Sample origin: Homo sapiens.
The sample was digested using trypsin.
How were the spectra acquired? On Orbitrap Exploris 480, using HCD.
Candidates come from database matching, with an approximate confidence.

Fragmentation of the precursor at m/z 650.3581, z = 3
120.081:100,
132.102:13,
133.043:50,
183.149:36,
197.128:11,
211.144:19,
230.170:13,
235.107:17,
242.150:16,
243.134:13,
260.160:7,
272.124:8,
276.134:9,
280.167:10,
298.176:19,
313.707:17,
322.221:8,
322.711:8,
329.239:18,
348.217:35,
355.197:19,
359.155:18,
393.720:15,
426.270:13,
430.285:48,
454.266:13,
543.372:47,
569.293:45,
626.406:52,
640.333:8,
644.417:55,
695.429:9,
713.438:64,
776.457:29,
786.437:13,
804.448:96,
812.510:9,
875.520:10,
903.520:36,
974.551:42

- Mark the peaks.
  imm F at 120.081, y_1 at 132.102, imm C(cam) at 133.043, internal PL-CO at 183.149, internal PL at 211.144, tag ion at 230.170, y_2-H2O at 242.150, y_2-NH3 at 243.134, y_2 at 260.160, internal GVD at 272.124, internal FQ at 276.134, internal PLS-H2O at 280.167, internal PLS at 298.176, b_1 at 329.239, internal PLSG at 355.197, internal SGVD at 359.155, b_2 at 430.285, internal PLSGV at 454.266, b_3 at 543.372, internal PLSGVD at 569.293, b_4-H2O at 626.406, b_4 at 644.417, a_5 at 776.457, b_5-H2O at 786.437, b_5 at 804.448, a_6 at 875.520, b_6 at 903.520, b_7 at 974.551

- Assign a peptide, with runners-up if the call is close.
  [TMT6plex]-VTLTC[Carbamidomethyl]VAPLSGVDFQL
How sure: firm

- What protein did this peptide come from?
  Alpha-1B-glycoprotein (A1BG, P04217), residues 228 to 243.

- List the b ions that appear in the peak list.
  b1, b2, b3, b4, b5, b6 and b7.

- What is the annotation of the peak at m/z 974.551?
  m/z 974.551 is assigned as b_7, that is, the first 7 residues (VTLTCVA), charge 1+.